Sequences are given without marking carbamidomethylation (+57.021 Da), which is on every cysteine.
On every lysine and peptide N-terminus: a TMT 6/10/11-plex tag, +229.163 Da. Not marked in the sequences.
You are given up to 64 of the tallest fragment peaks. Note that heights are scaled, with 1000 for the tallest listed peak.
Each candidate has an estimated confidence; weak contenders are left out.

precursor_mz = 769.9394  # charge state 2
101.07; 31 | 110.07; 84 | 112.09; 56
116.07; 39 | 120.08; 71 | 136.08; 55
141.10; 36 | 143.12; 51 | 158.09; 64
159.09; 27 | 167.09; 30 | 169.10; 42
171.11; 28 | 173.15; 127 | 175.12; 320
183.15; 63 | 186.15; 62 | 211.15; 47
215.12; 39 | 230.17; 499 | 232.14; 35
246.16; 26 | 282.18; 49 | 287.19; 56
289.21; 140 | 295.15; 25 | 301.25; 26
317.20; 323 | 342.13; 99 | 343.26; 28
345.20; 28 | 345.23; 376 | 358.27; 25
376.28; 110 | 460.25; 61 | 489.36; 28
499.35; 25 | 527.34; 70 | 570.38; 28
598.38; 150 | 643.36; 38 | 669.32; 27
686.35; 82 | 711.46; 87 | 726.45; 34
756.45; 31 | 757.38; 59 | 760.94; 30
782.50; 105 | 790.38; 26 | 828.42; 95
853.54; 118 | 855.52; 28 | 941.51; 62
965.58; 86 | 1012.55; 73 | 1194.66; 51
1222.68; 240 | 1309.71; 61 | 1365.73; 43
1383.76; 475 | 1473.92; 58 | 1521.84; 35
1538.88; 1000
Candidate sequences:
1. SPLALAAPEDIGR [secure, 99%]
Elemental formula: C65[13C]4H116N17[15N]O21
Precursor mass error: -1.6 ppm
Bond coverage: 10 of 12
Interpreted peaks: 112.09 -> immonium R-NH3, 141.10 -> int. AP-CO, 143.12 -> int. IG-CO, 158.09 -> y_1-NH3+, 169.10 -> int. AP, 171.11 -> int. IG, 175.12 -> y_1+, 183.15 -> int. PL-CO, 211.15 -> int. PL, 215.12 -> y_2-NH3+, 230.17 -> cleaved tag, 232.14 -> y_2+, 282.18 -> int. PLA, 289.21 -> a_1+, 317.20 -> b_1+, 342.13 -> int. PED, 345.23 -> y_3+, 460.25 -> y_4+, 499.35 -> a_3+, 527.34 -> b_3+, 570.38 -> a_4+, 598.38 -> b_4+, 669.32 -> y_6-NH3+, 686.35 -> y_6+, 711.46 -> b_5+, 757.38 -> y_7+, 760.94 -> prec-H2O++, 782.50 -> b_6+, 828.42 -> y_8+, 853.54 -> b_7+, 941.51 -> y_9+, 1012.55 -> y_10+, 1194.66 -> b_10+, 1222.68 -> y_12+, 1538.88 -> prec+

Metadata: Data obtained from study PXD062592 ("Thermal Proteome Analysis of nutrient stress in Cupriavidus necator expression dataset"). Species of origin: Cupriavidus necator H16. Proteins were proteolysed with trypsin. The peptides were measured on Q Exactive. Note that fragments of known charge are reported as if singly charged.